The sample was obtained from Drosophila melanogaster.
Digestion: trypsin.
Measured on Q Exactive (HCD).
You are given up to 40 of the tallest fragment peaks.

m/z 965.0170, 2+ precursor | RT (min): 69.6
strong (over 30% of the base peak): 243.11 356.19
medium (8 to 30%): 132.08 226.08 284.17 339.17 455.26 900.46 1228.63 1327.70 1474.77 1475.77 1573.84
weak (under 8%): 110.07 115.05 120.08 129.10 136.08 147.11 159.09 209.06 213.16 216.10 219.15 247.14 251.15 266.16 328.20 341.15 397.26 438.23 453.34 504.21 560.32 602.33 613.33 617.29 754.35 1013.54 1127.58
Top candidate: NQIVFVTNLPNEYLHK
Confidence in the match: 99%
PTMs: none | Elemental formula: C89H137N23O25 | Monoisotopic mass: 1928.0156 Da | Mass error: +2.0 ppm | Matched intensity: 91% | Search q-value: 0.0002 | Source protein: DNA-binding protein modulo (mod, P13469) | Location: 174-189 | Species: Drosophila melanogaster | Measured neutral mass: 1928.019 Da
Matched peaks:
147.11 → y1 +K
284.17 → y2 +H
397.26 → y3 +L
560.32 → y4 +Y
900.46 → y7 +PNE
1013.54 → y8 +L
1127.58 → y9 +N
1228.63 → y10 +T
1327.70 → y11 +V
1474.77 → y12 +F
1573.84 → y13 +V
243.11 → b2 +NQ
356.19 → b3 +I
455.26 → b4 +V
602.33 → b5 +F
129.10 → y1-H2O
266.16 → y2-H2O
226.08 → b2-NH3
339.17 → b3-NH3
438.23 → b4-NH3
328.20 → a3
213.16 → internal IV
216.10 → internal TN
219.15 → internal VF-CO
247.14 → internal VF
251.15 → internal LH
341.15 → internal PNE
504.21 → internal PNEY
617.29 → internal PNEYL
754.35 → internal PNEYLH
110.07 → immonium H
120.08 → immonium F
136.08 → immonium Y
1475.77 → y12 isotope